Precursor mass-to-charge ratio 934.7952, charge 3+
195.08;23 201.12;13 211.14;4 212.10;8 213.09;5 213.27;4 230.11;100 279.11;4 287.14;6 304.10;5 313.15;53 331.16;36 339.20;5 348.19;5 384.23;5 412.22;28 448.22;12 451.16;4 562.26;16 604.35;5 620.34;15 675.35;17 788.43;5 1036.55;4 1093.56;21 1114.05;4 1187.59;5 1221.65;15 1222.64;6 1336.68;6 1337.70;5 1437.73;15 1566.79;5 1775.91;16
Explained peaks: 448.22: y4, 562.26: y5, 675.35: y6, 788.43: y7, 1036.55: y9, 1093.56: y10, 1221.65: y11, 1336.68: y12, 1437.73: y13, 1775.91: y16, 230.11: b2, 331.16: b3, 287.14: y2-NH3, 212.10: b2-H2O, 213.09: b2-NH3, 313.15: b3-H2O, 412.22: b4-H2O, 201.12: internal TV, 211.14: internal PL, 279.11: internal FM, 304.10: internal MGD, 339.20: internal PLQ, 348.19: internal TVF, 451.16: internal FMGD
Proposed peptide: TQTVFMGDFPLQTDKGTFIINGSER
Probability: 99%
Competing matches: -
Theoretical neutral mass: 2801.3694 Da | Precursor error: -2.0 ppm | Intensity explained: 84%

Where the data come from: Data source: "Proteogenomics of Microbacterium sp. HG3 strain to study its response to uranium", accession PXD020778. The sample originates from Microbacterium sp. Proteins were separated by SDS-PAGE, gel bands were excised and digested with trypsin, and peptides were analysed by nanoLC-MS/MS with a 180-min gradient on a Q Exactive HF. Conditions of this sample: strain: HG3. The protease used was trypsin. Analysis was carried out on Q Exactive HF.